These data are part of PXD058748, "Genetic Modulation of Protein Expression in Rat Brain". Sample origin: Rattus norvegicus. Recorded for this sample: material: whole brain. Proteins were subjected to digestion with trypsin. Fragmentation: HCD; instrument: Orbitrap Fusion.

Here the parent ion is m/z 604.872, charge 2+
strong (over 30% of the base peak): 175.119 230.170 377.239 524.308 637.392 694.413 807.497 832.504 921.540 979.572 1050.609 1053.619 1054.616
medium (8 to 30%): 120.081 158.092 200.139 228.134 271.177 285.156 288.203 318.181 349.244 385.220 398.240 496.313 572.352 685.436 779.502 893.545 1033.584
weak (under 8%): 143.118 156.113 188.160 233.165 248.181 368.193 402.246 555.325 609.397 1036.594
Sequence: (+229.16)-FFLGLNIR
Est. probability: 99%
Modified residues: a TMT 6/10/11-plex tag on the N-terminus
Formula: C56[13C]4H94N13[15N]O12
Monoisotopic mass: 1207.7280 Da
Bonds covered: 7 of 7
What each peak is: 694.413 (b4), 230.170 (intact tag), 175.119 (y1), 921.540 (b6), 524.308 (b2), 832.504 (y7), 807.497 (b5), 377.239 (b1), 637.392 (b3), 349.244 (a1), 685.436 (y6), 572.352 (y5), 779.502 (a5), 385.220 (y3-NH3), 200.139 (LN-CO internal), 271.177 (y2-NH3), 120.081 (immonium F), 496.313 (a2), 158.092 (y1-NH3), 893.545 (a6), 288.203 (y2), 318.181 (FLG internal), 228.134 (LN internal), 285.156 (GLN internal), 398.240 (LGLN internal), 609.397 (a3), 402.246 (y3), 555.325 (y5-NH3)